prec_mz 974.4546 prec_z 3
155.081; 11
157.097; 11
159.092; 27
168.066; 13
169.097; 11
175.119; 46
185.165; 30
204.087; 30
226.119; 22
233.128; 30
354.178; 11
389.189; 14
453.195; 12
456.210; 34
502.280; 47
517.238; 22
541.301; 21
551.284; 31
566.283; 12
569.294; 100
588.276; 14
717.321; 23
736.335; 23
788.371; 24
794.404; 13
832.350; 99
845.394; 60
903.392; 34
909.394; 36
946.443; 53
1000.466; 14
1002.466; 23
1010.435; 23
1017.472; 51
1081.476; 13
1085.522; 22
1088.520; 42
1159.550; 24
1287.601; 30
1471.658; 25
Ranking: {"VGDSPIPGAGAYAEDAVGAAAATGNGDIMM(ox)R": 0.50, "VGDSPIPGAGAYAEDAVGAAAATGNGDIM(ox)MR": 0.40}
The fragments leave the site open.
Protein: N(4)-(Beta-N-acetylglucosaminyl)-L-asparaginase (AGA, A0A5F5PLI4)
Location: 235-265
Species: Equus caballus
Labelled peaks under the best match: 157.10 is b2, 175.12 is y1, 226.12 is internal PGA, 354.18 is internal PGAGA, 453.20 is y3, 456.21 is b5, 502.28 is y4-CH4SO, 517.24 is internal PGAGAY, 541.30 is a6, 551.28 is b6-H2O, 566.28 is y4, 569.29 is b6, 717.32 is y15-NH3++, 788.37 is y7-CH4SO, 794.40 is b9, 845.39 is y8-CH4SO, 909.39 is y8, 946.44 is y9-CH4SO, 1010.44 is y9, 1017.47 is y10-CH4SO, 1081.48 is y10, 1085.52 is b12, 1088.52 is y11-CH4SO, 1159.55 is y12-CH4SO, 1471.66 is b16

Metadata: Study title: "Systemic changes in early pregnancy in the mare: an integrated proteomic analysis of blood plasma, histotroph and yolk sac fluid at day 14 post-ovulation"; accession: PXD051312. Material from Equus caballus was analysed. The proteins had been digested by trypsin. Fragmentation was carried out by HCD.